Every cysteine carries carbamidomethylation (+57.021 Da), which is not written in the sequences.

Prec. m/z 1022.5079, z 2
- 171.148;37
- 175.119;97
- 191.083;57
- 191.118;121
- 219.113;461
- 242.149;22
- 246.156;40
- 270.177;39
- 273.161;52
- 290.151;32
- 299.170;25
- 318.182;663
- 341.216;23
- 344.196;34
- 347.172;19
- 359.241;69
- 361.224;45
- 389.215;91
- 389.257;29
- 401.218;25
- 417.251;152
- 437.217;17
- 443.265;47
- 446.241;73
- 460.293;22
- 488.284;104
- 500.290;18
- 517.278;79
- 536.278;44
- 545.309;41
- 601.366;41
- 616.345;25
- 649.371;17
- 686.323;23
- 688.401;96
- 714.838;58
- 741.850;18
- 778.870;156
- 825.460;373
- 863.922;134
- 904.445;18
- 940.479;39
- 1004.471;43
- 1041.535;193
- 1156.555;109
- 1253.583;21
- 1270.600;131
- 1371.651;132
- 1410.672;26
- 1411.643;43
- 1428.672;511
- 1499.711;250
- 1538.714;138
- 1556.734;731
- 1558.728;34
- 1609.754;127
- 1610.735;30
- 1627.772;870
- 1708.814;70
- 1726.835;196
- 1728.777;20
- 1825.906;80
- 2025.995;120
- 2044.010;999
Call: AFVVAGAGTNDTDHSLELAR - firm, 99%
Precursor mass error: -0.4 ppm
Intensity explained: 88%
From protein: 4-hydroxy-tetrahydrodipicolinate synthase (dapA2, A0ABY3YXS4)
Position in protein: 80-99
Measured neutral mass: 2043.001 Da
Interpreted peaks: 175.12 is y_1, 246.16 is y_2, 359.24 is y_3, 601.37 is y_5, 688.40 is y_6, 825.46 is y_7, 940.48 is y_8, 1041.54 is y_9, 1156.56 is y_10, 1270.60 is y_11, 1371.65 is y_12, 686.32 is y_12²⁺, 1428.67 is y_13, 714.84 is y_13²⁺, 1499.71 is y_14, 1627.77 is y_16, 1726.84 is y_17, 863.92 is y_17²⁺, 1825.91 is y_18, 219.11 is b_2, 318.18 is b_3, 417.25 is b_4, 488.28 is b_5, 545.31 is b_6, 616.35 is b_7, 1556.73 is b_16, 778.87 is b_16²⁺, 1253.58 is y_11-NH3, 1410.67 is y_13-H2O, 1411.64 is y_13-NH3, 741.85 is y_14-NH3²⁺, 1609.75 is y_16-H2O, 1610.74 is y_16-NH3, 1708.81 is y_17-H2O, 904.45 is y_18-H2O²⁺, 1538.71 is b_16-H2O, 191.12 is a_2, 389.26 is a_4, 460.29 is a_5, 2044.01 is precursor, 299.17 is int. VAGA

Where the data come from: Species of origin: Streptomyces rimosus subsp. rimosus. Conditions of this sample: material: cells. Cleaved with trypsin. MS instrument: Q Exactive HF. Where isotope peaks gave a fragment's charge, it was converted to its singly charged m/z.